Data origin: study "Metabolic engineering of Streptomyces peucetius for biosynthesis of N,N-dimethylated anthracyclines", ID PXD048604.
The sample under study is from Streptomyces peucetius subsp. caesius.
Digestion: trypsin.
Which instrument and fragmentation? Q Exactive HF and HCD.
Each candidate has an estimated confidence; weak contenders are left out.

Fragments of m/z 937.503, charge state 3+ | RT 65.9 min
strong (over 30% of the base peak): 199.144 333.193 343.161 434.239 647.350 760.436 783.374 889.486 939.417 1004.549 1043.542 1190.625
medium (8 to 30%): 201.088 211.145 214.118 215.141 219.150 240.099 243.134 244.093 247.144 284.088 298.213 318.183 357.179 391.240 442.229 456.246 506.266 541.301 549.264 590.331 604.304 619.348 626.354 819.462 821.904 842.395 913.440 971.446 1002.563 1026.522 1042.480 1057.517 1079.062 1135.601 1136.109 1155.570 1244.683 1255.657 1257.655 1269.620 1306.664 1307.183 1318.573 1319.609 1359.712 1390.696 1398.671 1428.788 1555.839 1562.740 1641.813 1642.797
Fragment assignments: 333.193 (y2+ +WK), 434.239 (y3+ +T), 590.331 (y5+ +GV), 647.350 (y6+ +G), 760.436 (y7+ +L), 889.486 (y8+ +E), 1002.563 (y9+ +I), 1244.683 (y11+ +EL), 1359.712 (y12+ +D), 1555.839 (y14+ +PV), 1043.542 (y19++), 1079.062 (y20++ +A), 1135.601 (y21++ +L), 1306.664 (y24++ +VNE), 199.144 (b2+ +VV), 298.213 (b3+ +V), 541.301 (b5+ +NE), 1255.657 (b12+), 214.118 (int. GGV), 343.161 (int. VNE), 357.179 (int. NEL), 442.229 (int. VVNE), 456.246 (int. VNEL), 1136.109 (y21++ M+1)
Ranking:
* VVVNELAGTTRDPVDELIELGGVTWK (70%)
* VVVNEIAGTTRDPVDELIELGGVTWK (25%)
The sequence fits with Ile and with Leu.
Precursor neutral mass: 2809.487 Da
Likely interfering peptide: ALEGDAEWGQTVLDLMK (2+, m/z 938.46): 391.240 (y3+), 506.266 (y4+), 619.348 (y5+), 819.462 (y7+), 1004.549 (y9+), 1190.625 (y10+), 1390.696 (y12+)